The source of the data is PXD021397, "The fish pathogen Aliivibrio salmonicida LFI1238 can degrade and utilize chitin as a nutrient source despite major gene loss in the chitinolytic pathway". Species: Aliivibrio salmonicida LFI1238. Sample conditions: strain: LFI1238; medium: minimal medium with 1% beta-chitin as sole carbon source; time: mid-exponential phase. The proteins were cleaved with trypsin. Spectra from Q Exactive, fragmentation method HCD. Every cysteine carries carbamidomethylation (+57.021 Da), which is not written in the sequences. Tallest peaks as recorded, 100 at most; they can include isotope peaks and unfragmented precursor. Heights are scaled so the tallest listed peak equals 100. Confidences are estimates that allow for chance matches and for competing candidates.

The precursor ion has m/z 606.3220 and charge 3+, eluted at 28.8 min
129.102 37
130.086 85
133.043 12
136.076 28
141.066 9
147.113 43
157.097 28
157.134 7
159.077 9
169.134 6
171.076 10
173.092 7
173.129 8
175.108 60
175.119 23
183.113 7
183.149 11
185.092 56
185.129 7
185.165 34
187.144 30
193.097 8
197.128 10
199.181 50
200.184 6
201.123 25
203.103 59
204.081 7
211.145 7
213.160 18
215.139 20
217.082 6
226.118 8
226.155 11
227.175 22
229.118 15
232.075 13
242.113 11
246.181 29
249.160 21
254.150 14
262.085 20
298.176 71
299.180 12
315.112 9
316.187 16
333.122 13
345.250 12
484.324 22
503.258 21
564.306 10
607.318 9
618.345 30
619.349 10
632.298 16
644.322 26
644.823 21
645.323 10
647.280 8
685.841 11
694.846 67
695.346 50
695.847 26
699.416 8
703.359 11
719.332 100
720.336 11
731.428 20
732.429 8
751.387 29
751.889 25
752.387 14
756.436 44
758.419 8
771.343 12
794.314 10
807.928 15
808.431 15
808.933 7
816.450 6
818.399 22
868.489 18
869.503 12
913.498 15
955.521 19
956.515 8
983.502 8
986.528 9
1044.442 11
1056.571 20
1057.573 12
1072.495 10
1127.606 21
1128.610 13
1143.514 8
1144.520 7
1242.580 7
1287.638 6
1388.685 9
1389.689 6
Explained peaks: 147.113: y1 +K, 246.181: y2 +V, 345.250: y3 +V, 173.129: y3 2+, 618.345: y6 +GSE, 731.428: y7 +L, 868.489: y8 +H, 955.521: y9 +S, 1056.571: y10 +T, 1127.606: y11 +A, 564.306: y11 2+, 1287.638: y12 +C, 644.322: y12 2+, 1388.685: y13 +T, 694.846: y13 2+, 751.387: y14 2+ +I, 807.928: y15 2+ +L, 203.103: b2 +TT, 316.187: b3 +L, 129.102: y1-H2O, 130.086: y1-NH3, 685.841: y13-H2O 2+, 185.092: b2-H2O, 298.176: b3-H2O, 175.108: a2, 173.092: internal AT, 187.144: internal TL-CO, 197.128: internal TL-H2O, 199.181: internal LI-CO, 201.123: internal EV-CO, 204.081: internal CA-CO, 215.139: internal TL, 217.082: internal SE, 227.175: internal LI, 229.118: internal EV, 232.075: internal CA, 262.085: internal TC, 315.112: internal TCA-H2O, 333.122: internal TCA, 133.043: immonium C(cam), 200.184: internal LI-CO M+1, 299.180: b3-H2O M+1, 619.349: y6 M+1, 644.823: y12 2+ M+1, 645.323: y12 2+ M+2, 695.346: y13 2+ M+1, 695.847: y13 2+ M+2, 732.429: y7 M+1, 751.889: y14 2+ M+1, 752.387: y14 2+ M+2, 808.431: y15 2+ M+1, 808.933: y15 2+ M+2, 1057.573: y10 M+1, 1128.610: y11 M+1, 1389.689: y13 M+1
Peptide: TTLITCATSHLGSEVVK (0.99)
Modified residues: only the fixed ones | Chemical formula: C77H133N21O27S | From protein: Short chain dehydrogenase (VSAL_p840_70, B6ET41) | Protein's organism: Aliivibrio salmonicida | Measured neutral mass: 1815.944 Da | Residues whose order the peaks leave open: G12-E14
Likely co-fragmented peptide: VLCATALGNTVSEAQER (3+, m/z 606.97): 175.119: y1, 213.160: b2, 503.258: y4, 632.298: y5, 719.332: y6, 818.399: y7